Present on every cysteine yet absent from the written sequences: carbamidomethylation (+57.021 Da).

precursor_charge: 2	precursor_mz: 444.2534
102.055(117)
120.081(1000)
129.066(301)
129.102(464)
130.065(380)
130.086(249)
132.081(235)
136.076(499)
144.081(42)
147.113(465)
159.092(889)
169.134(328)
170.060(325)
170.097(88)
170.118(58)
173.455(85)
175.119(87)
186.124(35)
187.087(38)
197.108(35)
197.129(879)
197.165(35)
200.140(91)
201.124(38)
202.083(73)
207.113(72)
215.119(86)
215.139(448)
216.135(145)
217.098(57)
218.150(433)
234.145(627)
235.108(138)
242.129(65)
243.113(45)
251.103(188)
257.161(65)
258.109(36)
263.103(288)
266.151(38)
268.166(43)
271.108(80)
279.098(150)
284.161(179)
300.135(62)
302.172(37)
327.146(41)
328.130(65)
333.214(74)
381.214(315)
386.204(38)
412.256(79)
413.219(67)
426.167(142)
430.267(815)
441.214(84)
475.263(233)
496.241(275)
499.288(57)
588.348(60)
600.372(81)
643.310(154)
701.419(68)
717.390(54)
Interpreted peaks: {"y1-H2O": 129.102, "y1-NH3": 130.086, "y1": 147.113, "imm W": 159.092, "y2-H2O": 216.135, "y2": 234.145, "internal-PVS-H2O": 266.151, "internal-GIP": 268.166, "internal-PVS": 284.161, "b3-H2O": 327.146, "y3": 333.214, "y4-H2O": 412.256, "y4": 430.267, "y6": 600.372, "y7": 701.419}
Best hit: WTGIPVSK
Assignment confidence: 99%
Theoretical neutral mass: 886.4913 Da | Share of listed intensity explained: 33% | Species: Fusobacterium nucleatum | Precursor neutral mass: 886.492 Da

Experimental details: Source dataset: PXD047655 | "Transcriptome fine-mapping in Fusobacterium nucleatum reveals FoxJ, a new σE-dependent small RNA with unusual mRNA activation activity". Sample source (organism): Fusobacterium nucleatum subsp. nucleatum ATCC 23726. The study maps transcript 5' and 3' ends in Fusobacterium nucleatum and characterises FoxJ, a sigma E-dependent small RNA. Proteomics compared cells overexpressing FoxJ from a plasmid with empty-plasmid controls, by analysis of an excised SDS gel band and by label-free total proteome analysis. Sample conditions: strain: ATCC 23726; material: cells; genome: NZ_CP028109.1. The protein sample was treated with trypsin for digestion. The instrument in this experiment was Orbitrap Fusion; ions were fragmented by HCD.